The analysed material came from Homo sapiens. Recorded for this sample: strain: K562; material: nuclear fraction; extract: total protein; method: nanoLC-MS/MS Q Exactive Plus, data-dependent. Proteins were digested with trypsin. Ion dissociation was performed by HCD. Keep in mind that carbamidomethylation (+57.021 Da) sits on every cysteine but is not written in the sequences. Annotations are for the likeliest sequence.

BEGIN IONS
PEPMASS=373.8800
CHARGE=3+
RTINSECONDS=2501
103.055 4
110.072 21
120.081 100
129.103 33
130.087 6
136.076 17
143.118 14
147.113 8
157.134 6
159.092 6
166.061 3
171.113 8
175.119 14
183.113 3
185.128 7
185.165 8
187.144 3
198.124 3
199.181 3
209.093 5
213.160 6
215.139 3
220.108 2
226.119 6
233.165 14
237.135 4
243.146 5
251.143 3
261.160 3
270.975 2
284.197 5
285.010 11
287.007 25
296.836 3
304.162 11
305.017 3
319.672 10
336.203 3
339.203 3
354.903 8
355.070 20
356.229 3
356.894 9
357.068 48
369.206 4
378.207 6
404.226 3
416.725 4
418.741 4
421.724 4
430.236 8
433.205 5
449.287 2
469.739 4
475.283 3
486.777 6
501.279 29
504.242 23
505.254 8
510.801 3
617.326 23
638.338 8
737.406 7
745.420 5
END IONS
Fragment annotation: y_1 at 175.119, y_2 at 304.162, y_3 at 433.205, y_4 at 504.242, y_5 at 617.326, y_6 at 745.420, y_7 2+ at 430.236, y_8 2+ at 486.777, b_2 at 261.160, y_7-NH3 2+ at 421.724, b_2-H2O at 243.146, a_2 at 233.165, internal LNK at 356.229, imm. F at 120.081
Potential peptides:
  FLNKLAEER 0.90
Elemental formula: C50H82N14O15
Mass error: +8.7 ppm
Intensity explained: 35%
Bond coverage: 8 of 8
Organism: Homo sapiens
Stretches of unproven order: none